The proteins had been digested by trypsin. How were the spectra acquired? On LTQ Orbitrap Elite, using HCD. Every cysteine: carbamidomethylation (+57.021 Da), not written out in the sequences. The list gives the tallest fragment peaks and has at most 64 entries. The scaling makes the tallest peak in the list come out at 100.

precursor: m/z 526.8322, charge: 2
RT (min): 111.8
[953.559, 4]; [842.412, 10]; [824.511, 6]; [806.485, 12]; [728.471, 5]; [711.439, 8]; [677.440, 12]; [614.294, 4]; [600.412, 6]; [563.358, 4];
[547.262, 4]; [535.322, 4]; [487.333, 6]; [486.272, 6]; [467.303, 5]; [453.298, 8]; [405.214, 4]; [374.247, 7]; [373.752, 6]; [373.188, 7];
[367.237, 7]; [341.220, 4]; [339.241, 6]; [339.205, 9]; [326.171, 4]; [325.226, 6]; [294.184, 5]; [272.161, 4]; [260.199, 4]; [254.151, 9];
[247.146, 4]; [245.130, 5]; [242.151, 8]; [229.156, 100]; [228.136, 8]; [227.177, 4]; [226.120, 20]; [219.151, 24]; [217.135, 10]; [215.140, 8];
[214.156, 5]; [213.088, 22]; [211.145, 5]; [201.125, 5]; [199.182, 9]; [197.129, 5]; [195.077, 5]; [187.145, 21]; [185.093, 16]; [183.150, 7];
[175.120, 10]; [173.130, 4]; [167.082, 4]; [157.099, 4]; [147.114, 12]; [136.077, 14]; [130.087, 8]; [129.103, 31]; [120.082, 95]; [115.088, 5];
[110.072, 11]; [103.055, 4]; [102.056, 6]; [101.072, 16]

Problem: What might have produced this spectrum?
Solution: FPQIKPIPL [0.95]

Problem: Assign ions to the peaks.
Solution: 229.156 (y2), 453.298 (y8^2+), 245.130 (b2), 373.188 (b3), 486.272 (b4), 824.511 (b7), 211.145 (y2-18), 806.485 (b7-18), 217.135 (a2), 339.205 (internal PQI), 339.241 (internal IKP), 467.303 (internal PQIK), 677.440 (internal PQIKPI), 101.072 (immonium Q), 120.082 (immonium F)

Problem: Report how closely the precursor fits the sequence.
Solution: Calculated m/z 526.8288 implies an error of +6.5 ppm.

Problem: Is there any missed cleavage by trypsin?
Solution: No site was missed.

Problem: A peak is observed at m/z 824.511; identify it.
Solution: Ion: b7. m/z: 824.511. Corresponds to the first 7 residues (FPQIKPI), charge 1+.

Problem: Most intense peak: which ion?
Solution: m/z 229.156 represents y2, namely the last 2 residues (PL), charge 1+.